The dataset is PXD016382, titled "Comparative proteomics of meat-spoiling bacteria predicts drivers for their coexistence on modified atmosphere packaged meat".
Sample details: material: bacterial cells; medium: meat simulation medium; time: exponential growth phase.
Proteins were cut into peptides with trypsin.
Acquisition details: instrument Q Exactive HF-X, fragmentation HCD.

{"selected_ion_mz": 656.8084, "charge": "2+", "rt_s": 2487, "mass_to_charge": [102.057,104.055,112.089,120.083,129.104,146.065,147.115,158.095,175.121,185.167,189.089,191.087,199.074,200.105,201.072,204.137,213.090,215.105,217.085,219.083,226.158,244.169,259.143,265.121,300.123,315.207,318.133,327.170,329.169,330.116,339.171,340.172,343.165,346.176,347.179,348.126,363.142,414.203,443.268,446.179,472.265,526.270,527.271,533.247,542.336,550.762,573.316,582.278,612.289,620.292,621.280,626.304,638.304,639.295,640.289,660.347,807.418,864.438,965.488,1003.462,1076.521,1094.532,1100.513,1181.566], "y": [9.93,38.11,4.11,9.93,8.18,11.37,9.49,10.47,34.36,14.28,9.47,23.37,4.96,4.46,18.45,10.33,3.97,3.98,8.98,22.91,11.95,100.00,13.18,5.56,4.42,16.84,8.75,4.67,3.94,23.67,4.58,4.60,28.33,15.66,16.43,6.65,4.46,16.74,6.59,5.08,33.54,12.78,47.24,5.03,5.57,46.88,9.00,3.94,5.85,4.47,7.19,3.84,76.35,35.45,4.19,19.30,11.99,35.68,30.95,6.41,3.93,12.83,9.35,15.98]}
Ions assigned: 244.169 [y(2)]; 104.055 [immonium M]; 864.438 [y(8)]; 472.265 [y(4)]; 965.488 [y(9)]; 330.116 [b(3)-H2O]; 191.087 [a(2)]; 219.083 [b(2)]; 660.347 [y(6)]; 201.072 [b(2)-H2O]; 1181.566 [y(11)]; 1094.532 [y(10)]; 807.418 [y(7)]; 226.158 [y(2)-H2O]; 102.057 [immonium E]; 120.083 [immonium F]; 147.115 [y(1)]; 189.089 [internal ST]; 573.316 [y(5)]; 217.085 [internal SE]; 318.133 [internal SET]; 129.104 [y(1)-H2O]; 348.126 [b(3)]; 199.074 [internal SE-H2O]; 300.123 [internal SET-H2O]; 582.278 [y(11)-H2O^2]; 1076.521 [y(10)-H2O]
Possible identities:
#1 MSETGFSTPMPK (99%)
Mass error: +14.0 ppm
Matched intensity: 49%
Backbone bonds with an ion: 10 of 11
Protein: Extracellular solute-binding protein (C122C_0553, A0A9Q3XTF9)
Location: 355-366
Species: Leuconostoc gasicomitatum